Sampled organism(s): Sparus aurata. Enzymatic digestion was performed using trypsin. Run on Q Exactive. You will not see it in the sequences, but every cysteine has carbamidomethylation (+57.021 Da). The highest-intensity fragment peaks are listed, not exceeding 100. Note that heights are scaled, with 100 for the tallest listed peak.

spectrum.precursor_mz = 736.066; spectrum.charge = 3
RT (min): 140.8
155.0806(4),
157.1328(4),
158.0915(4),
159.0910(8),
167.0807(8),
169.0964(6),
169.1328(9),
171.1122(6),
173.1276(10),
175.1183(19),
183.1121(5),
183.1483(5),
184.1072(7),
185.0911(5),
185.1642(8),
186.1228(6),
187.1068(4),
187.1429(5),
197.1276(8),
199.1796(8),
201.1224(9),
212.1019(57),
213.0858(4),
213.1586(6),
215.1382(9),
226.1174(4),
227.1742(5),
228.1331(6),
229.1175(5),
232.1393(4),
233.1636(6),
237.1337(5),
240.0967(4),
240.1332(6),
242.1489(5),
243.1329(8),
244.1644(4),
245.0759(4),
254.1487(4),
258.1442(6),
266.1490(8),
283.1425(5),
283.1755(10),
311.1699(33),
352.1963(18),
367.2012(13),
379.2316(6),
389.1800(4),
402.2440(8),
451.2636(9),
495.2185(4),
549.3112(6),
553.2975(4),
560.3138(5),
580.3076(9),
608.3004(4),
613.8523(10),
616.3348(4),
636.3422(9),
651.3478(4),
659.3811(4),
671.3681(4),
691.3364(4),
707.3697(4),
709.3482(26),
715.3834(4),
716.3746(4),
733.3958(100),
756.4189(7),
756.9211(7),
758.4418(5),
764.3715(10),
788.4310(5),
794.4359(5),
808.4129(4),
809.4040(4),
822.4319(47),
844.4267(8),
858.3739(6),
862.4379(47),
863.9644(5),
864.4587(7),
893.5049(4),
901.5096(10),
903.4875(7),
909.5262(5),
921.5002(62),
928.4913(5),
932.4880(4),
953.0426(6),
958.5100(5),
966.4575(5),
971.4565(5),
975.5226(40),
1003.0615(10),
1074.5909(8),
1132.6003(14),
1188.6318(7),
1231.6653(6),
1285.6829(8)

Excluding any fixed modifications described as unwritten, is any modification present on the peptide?
None to report.

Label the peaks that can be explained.
175.1183: y1 +R
232.1393: y2 +G
402.2440: y4 +GI
549.3112: y5 +F
636.3422: y6 +S
733.3958: y7 +P
367.2012: y7++
862.4379: y8 +E
975.5226: y9 +I
1074.5909: y10 +V
1188.6318: y11 +N
1285.6829: y12 +P
215.1382: b2 +TL
352.1963: b3 +H
451.2636: b4 +V
580.3076: b5 +E
709.3482: b6 +E
822.4319: b7 +I
921.5002: b8 +V
1132.6003: b10 +PN
1231.6653: b11 +V
616.3348: b11++
158.0915: y1-NH3
715.3834: y7-H2O
716.3746: y7-NH3
844.4267: y8-H2O
197.1276: b2-H2O
691.3364: b6-H2O
903.4875: b8-H2O
187.1429: a2
794.4359: a7
893.5049: a8
167.0807: int. PS-H2O
171.1122: int. GI
184.1072: int. PN-CO
185.0911: int. PS
185.1642: int. IV-CO
201.1224: int. VE-CO
212.1019: int. PN
213.1586: int. IV
228.1331: int. GIG
229.1175: int. VE
237.1337: int. HV
243.1329: int. EI
311.1699: int. VPN
389.1800: int. PSFG
495.2185: int. HVEE
553.2975: int. PNVIE

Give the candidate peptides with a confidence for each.
TLHVEEIVPNVIEPSFGIGR (99%)

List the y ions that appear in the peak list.
y1, y2, y4, y5, y6, y7, y8, y9, y10, y11 and y12.

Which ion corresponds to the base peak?
m/z 733.3958 is assigned as y7, that is, the last 7 residues (PSFGIGR), charge 1+.

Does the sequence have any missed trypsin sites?
No site was missed.

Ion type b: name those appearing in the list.
b2, b3, b4, b5, b6, b7, b8, b10 and b11.